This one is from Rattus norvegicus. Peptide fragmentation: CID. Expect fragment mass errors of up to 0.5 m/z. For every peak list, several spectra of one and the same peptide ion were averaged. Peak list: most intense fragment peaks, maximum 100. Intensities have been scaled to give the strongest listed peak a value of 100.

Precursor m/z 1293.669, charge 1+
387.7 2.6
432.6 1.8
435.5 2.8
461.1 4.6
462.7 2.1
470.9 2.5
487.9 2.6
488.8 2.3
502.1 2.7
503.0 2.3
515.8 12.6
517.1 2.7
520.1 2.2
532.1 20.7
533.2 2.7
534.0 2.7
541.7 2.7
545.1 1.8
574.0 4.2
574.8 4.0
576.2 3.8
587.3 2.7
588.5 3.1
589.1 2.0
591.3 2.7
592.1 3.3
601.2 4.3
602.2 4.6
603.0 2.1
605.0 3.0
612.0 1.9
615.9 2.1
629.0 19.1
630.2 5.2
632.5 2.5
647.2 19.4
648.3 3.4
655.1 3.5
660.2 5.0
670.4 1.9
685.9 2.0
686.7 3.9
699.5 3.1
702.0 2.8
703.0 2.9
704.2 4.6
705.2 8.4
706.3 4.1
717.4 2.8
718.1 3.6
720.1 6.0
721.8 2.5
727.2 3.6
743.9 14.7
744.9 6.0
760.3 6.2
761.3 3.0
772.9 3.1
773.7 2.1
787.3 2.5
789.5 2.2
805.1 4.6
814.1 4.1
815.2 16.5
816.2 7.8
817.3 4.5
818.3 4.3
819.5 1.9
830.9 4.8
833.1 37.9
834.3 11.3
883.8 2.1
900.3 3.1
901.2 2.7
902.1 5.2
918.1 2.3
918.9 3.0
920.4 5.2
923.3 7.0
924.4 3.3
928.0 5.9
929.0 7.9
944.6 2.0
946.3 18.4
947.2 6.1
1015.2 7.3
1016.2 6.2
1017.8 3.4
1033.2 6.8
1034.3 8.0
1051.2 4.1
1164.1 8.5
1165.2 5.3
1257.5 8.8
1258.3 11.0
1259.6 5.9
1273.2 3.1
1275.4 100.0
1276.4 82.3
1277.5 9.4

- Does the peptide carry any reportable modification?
  The answer is no.

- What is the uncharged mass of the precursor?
  1292.662 Da, i.e. (m/z − 1.00728) × 1.

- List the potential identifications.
  ELQYIDAISNK
Posterior probability: 99%

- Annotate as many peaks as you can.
  1275.4 -> parent-H2O+ | 833.1 -> b7+ | 532.1 -> y5+ | 647.2 -> b5+ or y6+ | 946.3 -> b8+ | 815.2 -> b7-H2O+ | 1034.3 -> y9-NH3+ | 816.2 -> b7-H2O+ isotope | 947.2 -> b8+ isotope | 533.2 -> y5+ isotope

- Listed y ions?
  y5.

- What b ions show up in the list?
  b7 and b8.

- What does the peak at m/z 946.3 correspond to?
  Peak at m/z 946.3, assigned b8+: the first 8 residues (ELQYIDAI), charge 1+.